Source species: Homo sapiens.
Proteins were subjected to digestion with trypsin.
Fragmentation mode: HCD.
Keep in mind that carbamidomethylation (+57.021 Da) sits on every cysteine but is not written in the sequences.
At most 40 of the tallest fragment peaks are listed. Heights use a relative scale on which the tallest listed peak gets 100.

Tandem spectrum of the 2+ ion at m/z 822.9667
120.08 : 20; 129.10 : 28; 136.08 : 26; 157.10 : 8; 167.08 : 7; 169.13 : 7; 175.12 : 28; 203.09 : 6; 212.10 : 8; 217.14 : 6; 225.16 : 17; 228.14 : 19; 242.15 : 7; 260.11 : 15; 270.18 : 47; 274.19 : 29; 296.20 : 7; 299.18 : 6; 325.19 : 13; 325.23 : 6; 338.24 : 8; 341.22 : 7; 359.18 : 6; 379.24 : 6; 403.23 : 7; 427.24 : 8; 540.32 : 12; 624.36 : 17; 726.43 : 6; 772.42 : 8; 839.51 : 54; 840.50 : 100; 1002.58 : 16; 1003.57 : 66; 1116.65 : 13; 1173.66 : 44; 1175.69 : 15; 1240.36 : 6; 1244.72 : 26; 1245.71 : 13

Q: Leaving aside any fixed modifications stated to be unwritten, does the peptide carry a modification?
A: Yes, record deamidation on Q13.

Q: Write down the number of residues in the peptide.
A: Number of residues: 15.

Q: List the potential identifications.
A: GVLMAGLYPNLIQ(+0.98)VR [highly likely]

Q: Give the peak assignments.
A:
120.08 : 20 unknown; 129.10 : 28 a2; 136.08 : 26 immonium Y; 157.10 : 8 b2; 167.08 : 7 unknown; 169.13 : 7 unknown; 175.12 : 28 y1; 203.09 : 6 internal-MA; 212.10 : 8 internal-PN; 217.14 : 6 unknown; 225.16 : 17 unknown; 228.14 : 19 internal-NL; 242.15 : 7 internal-AGL; 260.11 : 15 internal-MAG; 270.18 : 47 b3; 274.19 : 29 y2; 296.20 : 7 unknown; 299.18 : 6 unknown; 325.19 : 13 internal-PNL; 325.23 : 6 unknown; 338.24 : 8 unknown; 341.22 : 7 internal-NLI; 359.18 : 6 unknown; 379.24 : 6 unknown; 403.23 : 7 y3; 427.24 : 8 unknown; 540.32 : 12 unknown; 624.36 : 17 b7-H2O; 726.43 : 6 unknown; 772.42 : 8 unknown; 839.51 : 54 unknown; 840.50 : 100 y7; 1002.58 : 16 unknown; 1003.57 : 66 y8; 1116.65 : 13 y9; 1173.66 : 44 y10; 1175.69 : 15 unknown; 1240.36 : 6 unknown; 1244.72 : 26 unknown; 1245.71 : 13 unknown

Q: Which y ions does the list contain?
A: y1, y2, y3, y7, y8, y9 and y10.

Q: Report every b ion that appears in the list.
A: b2 and b3.

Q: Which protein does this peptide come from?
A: ATP-dependent RNA helicase DHX30 (DHX30, Q7L2E3), residues 1017 to 1031.

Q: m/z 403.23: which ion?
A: m/z 403.23, ion y3, the last 3 residues (QVR), charge 1+.